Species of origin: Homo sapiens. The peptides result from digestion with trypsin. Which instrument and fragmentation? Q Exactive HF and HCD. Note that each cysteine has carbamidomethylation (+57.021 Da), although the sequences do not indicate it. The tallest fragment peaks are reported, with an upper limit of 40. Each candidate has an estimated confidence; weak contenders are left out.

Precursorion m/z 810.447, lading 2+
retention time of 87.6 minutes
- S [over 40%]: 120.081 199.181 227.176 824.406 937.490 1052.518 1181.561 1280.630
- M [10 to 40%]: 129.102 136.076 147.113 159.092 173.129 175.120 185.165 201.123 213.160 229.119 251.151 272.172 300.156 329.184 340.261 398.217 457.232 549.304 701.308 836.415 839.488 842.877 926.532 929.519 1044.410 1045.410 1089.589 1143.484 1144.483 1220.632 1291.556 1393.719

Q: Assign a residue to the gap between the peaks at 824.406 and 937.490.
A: Observed 113.084, residue mass 113.084, matched to leucine or isoleucine (L/I).

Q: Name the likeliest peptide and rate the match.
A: IILVEDLPNQFYR (99%)

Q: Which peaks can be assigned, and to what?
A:
175.120 → y1
824.406 → y6
937.490 → y7
1052.518 → y8
1181.561 → y9
1280.630 → y10
1393.719 → y11
227.176 → b2
340.261 → b3
199.181 → a2
185.165 → int(LV-CO)
201.123 → int(VE-CO)
213.160 → int(LV)
229.119 → int(VE)
457.232 → int(LVED)
120.081 → immonium F
136.076 → immonium Y

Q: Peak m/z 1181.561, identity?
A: The ion observed at m/z 1181.561 is y9. It represents the last 9 residues (EDLPNQFYR), charge 1+.

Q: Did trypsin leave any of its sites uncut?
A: None.

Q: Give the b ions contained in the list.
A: b2 and b3.